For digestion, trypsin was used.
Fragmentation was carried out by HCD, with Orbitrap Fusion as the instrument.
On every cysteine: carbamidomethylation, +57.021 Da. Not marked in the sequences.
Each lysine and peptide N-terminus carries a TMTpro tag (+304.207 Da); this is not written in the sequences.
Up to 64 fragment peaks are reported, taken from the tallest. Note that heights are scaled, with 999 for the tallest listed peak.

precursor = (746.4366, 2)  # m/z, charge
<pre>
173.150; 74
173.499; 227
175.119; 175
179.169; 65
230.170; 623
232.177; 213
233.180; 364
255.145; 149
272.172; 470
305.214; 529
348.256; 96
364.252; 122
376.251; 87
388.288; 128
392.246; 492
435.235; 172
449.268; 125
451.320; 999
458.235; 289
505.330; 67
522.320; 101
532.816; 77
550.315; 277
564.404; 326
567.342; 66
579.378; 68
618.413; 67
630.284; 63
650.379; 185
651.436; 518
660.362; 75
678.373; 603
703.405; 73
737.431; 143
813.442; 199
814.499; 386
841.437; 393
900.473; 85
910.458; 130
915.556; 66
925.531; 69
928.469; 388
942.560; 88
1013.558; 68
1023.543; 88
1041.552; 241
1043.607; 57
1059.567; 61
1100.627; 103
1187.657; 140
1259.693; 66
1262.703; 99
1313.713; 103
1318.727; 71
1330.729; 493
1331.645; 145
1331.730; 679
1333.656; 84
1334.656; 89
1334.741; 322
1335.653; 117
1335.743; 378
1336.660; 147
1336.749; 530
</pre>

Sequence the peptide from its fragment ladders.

The precursor sits at m/z 746.4366 with charge 2+, so the neutral mass is 1490.859 Da.

From a start of water plus a proton (19.018), the y ions read from the C-terminal end:
y1 451.320: +432.302 = K(+304.21)
y2 564.404: +113.084 = L/I
y3 651.436: +87.032 = S
y4 814.499: +163.063 = Y
y5 942.560: +128.061 = Q
y6 1043.607: +101.047 = T
y7 1100.627: +57.020 = G
Taking the last y ion from MH+ leaves 391.24 = S with the terminal +304.21

From the N-terminus, the b series, with one proton (1.007) as its origin:
b1 392.246: +391.239 = S with the terminal +304.21
b2 449.268: +57.022 = G
b3 550.315: +101.047 = T
b4 678.373: +128.058 = Q
b5 841.437: +163.064 = Y
b6 928.469: +87.032 = S
b7 1041.552: +113.083 = L/I
Subtracting water and the last b ion from MH+: 432.30 = K(+304.21)

The assignment is SGTQYSLK, and calculation gives its mass as 1490.859 Da. The masses do not tell L from I, so that choice is not read from the ladders.

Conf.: 99%
What each peak is:
451.320 y(1)
678.373 b(4)
305.214 tag ion
651.436 y(3)
392.246 b(1)
841.437 b(5)
928.469 b(6)
814.499 y(4)
564.404 y(2)
550.315 b(3)
1041.552 b(7)
813.442 a(5)
650.379 a(4)
737.431 precursor-H2O++
910.458 b(6)-H2O
449.268 b(2)
364.252 a(1)
1100.627 y(7)
522.320 a(3)
1023.543 b(7)-H2O
942.560 y(5)
900.473 a(6)
660.362 b(4)-H2O
925.531 y(5)-NH3
1013.558 a(7)
1043.607 y(6)